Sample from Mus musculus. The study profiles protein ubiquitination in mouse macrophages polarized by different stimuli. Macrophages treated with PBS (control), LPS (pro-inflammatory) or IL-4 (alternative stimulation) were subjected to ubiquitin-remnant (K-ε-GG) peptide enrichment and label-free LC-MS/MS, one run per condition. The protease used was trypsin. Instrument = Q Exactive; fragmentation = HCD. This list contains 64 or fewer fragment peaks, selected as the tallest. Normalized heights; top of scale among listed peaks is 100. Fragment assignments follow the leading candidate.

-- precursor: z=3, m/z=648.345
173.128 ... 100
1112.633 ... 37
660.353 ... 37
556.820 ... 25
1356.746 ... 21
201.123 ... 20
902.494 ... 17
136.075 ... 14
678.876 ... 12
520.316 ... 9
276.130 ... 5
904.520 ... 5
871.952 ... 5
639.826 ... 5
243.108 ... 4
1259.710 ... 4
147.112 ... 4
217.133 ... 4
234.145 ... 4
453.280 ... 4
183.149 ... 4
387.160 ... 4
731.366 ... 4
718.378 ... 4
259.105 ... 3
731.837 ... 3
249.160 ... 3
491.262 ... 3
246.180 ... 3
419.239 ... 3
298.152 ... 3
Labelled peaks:
| m/z | ion |
|---|---|
| 147.11 | y(1) |
| 173.13 | a(2) |
| 201.12 | b(2) |
| 234.15 | y(2) |
| 243.11 | int(NQ) |
| 259.11 | int(GSN) |
| 387.16 | int(GSNQ) |
| 453.28 | int(PIK[GG]) |
| 556.82 | y(9)(2+) |
| 660.35 | y(6) |
| 678.88 | y(11)(2+) |
| 871.95 | y(15)(2+) |
| 902.49 | y(7) |
| 1112.63 | y(9) |
| 1259.71 | y(10) |
| 1356.75 | y(11) |
First choice: SIGSNQPFPIK[GG]PLSESK [high]
Chemical formula: C86H139N23O28
Monoisotopic mass: 1942.0160 Da
Bonds covered: 8 of 16
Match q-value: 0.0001
Source protein: Palmitoyltransferase ZDHHC20 (Zdhhc20, Q5Y5T1)
Residues: 330-346
Observed mass: 1942.013 Da
Order not fixed by the main ion series: S1-I2, G3-Q6, P9-I10, P12-E15